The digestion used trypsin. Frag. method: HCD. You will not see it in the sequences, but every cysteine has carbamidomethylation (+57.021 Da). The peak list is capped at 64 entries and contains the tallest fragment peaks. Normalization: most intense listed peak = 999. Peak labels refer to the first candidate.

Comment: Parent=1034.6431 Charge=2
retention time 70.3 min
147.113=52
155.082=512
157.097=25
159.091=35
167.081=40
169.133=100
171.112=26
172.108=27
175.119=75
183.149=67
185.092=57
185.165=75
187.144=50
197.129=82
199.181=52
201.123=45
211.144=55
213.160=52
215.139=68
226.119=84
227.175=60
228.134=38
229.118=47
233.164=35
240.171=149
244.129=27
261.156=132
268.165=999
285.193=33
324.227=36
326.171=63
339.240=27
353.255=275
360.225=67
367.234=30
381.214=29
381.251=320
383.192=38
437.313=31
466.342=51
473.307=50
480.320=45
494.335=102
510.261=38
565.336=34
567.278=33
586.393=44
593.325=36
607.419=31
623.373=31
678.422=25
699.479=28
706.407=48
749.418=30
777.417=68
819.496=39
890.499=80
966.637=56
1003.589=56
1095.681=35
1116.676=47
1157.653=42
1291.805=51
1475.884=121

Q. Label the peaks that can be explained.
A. {"147.113": "y1 +K", "261.156": "y2 +N", "360.225": "y3 +V", "473.307": "y4 +I", "586.393": "y5 +L", "699.479": "y6 +I", "966.637": "y9 +GPI", "1095.681": "y10 +E", "1291.805": "y12 +PV", "1475.884": "y14 +PS", "213.160": "b2 +IV", "367.234": "b4 +PG", "480.320": "b5 +L", "244.129": "y2-NH3", "185.165": "a2", "339.240": "a4"}

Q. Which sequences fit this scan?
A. IVPGLLPSPVEGPIILIVNK (prob. 99%)

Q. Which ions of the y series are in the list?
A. y1, y2, y3, y4, y5, y6, y9, y10, y12 and y14.

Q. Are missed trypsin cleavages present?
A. None were missed.

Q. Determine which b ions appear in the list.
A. b2, b4 and b5.

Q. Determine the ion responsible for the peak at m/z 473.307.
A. It is y4 at m/z 473.307: the last 4 residues (IVNK), charge 1+.